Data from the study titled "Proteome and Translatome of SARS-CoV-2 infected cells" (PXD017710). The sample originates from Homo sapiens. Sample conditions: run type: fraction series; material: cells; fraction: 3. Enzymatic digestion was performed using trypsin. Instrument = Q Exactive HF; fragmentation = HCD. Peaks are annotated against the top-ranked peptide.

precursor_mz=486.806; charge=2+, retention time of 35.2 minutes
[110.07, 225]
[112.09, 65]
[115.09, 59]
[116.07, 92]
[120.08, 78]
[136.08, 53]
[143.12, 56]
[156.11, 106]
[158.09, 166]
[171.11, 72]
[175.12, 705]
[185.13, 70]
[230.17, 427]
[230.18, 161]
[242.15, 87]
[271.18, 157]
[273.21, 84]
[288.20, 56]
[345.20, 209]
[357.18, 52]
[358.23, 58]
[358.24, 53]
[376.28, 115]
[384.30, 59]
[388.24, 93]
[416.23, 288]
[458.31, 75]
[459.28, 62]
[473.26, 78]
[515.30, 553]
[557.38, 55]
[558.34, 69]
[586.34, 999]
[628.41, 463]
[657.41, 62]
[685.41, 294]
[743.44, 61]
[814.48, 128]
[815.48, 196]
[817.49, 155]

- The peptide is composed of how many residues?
  It contains 7 residues.

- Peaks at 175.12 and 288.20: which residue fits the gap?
  The difference is 113.08, which corresponds to leucine or isoleucine (L/I), residue mass 113.08.

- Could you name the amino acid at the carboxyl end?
  R, that is, arginine.

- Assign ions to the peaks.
  y1 +R = 175.12, y2 +I = 288.20, y4 +AV = 458.31, y5 +V = 557.38, y6 +A = 628.41, b1 +(tmt)-D = 345.20, b2 +A = 416.23, b3 +V = 515.30, b4 +A = 586.34, b5 +V = 685.41, y1-NH3 = 158.09, y2-NH3 = 271.18, a2 = 388.24, a4 = 558.34, a5 = 657.41, internal AV-CO = 143.12, internal AV = 171.11, internal AVA = 242.15, imm(R-NH3) = 112.09, tag ion = 230.17

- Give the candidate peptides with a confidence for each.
  (tmt)-DAVAVIR, probability 99%

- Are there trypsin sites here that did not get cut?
  Missed sites: 0.

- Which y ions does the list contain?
  y1, y2, y4, y5 and y6.